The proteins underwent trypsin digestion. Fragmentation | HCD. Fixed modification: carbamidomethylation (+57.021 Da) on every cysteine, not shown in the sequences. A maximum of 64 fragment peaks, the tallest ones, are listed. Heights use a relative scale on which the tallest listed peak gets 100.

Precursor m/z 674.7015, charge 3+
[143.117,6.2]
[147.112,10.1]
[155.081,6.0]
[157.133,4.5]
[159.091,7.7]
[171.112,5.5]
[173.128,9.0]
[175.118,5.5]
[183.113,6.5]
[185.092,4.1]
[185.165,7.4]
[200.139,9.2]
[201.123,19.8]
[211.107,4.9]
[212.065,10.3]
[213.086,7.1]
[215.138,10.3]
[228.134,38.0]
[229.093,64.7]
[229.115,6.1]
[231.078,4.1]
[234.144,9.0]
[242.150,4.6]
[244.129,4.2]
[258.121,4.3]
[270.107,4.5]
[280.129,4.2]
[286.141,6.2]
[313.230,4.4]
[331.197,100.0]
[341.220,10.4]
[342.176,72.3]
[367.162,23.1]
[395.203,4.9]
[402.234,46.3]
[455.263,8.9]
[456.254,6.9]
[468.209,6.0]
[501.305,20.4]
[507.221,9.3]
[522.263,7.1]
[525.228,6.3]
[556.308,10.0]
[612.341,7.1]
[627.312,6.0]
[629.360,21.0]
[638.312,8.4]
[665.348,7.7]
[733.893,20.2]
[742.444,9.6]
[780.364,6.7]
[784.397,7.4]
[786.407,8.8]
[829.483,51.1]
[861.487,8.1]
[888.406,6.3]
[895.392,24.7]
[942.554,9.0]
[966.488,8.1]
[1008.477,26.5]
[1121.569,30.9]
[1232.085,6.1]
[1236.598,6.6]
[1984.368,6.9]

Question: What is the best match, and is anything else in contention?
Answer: NNLLTPGPDTGISLQVAPSK - 0.99

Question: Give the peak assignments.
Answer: GI-CO internal at 143.12 | y1+ at 147.11 | PG internal at 155.08 | GI internal at 171.11 | IS-CO internal at 173.13 | IS-H2O internal at 183.11 | PS internal at 185.09 | NL-CO internal at 200.14 | IS internal at 201.12 | b2-NH3+ at 212.07 | PD internal at 213.09 | LT internal at 215.14 | NL internal at 228.13 | b2+ at 229.09 | y2+ at 234.14 | y5-H2O++ at 242.15 | GPD internal at 270.11 | y3+ at 331.20 | NLL internal at 341.22 | b3+ at 342.18 | PGPD internal at 367.16 | y4+ at 402.23 | b4+ at 455.26 | PGPDT internal at 468.21 | y5+ at 501.31 | PGPDTG internal at 525.23 | b5+ at 556.31 | y6+ at 629.36 | y15++ at 733.89 | y7+ at 742.44 | y8+ at 829.48 | y9+ at 942.55

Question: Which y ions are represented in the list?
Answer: y1, y2, y3, y4, y5, y6, y7, y8, y9 and y15.

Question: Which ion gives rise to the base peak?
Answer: For m/z 331.197, the assignment is y3+: the last 3 residues (PSK), charge 1+.

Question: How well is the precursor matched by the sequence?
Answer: The calculated m/z equals 674.7004; accordingly, the error equals +1.7 ppm.

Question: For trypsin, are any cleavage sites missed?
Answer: Zero.